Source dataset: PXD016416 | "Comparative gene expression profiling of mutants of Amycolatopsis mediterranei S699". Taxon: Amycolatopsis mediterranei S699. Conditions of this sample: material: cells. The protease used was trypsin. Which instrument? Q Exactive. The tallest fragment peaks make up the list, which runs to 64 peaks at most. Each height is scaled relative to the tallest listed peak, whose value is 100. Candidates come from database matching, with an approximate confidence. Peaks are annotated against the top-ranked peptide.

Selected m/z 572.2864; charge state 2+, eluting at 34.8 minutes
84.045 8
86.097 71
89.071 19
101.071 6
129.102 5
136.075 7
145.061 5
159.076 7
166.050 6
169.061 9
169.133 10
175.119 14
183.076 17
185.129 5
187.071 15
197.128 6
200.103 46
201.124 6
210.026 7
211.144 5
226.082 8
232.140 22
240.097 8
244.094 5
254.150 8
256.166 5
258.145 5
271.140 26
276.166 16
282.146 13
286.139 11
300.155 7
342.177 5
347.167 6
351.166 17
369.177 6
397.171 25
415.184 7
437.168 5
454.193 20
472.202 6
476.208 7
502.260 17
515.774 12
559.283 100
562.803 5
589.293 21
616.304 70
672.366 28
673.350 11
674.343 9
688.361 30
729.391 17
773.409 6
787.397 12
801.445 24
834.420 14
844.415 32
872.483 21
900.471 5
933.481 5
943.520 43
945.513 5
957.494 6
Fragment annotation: 84.045: imm. E-18; 86.097: imm. L/I; 159.076: a2; 169.061: b2-18; 175.119: y1; 187.071: b2; 271.140: y5-18^2; 276.166: y2; 282.146: b3-18; 300.155: b3; 454.193: b4-18; 472.202: b4; 502.260: y4; 559.283: y5; 672.366: y6; 844.415: y7; 957.494: y8
Ranked matches:
* EGLD[+57.0215]IGPETR - tentative, 45%
* EGLDIGPE[+57.0215]TR - doubtful, 35%
Same sequence; the site is what is uncertain.
Protein match: Phosphoglycerate kinase (pgk, A0A9R0NVD3); Neutral mass: 1142.558 Da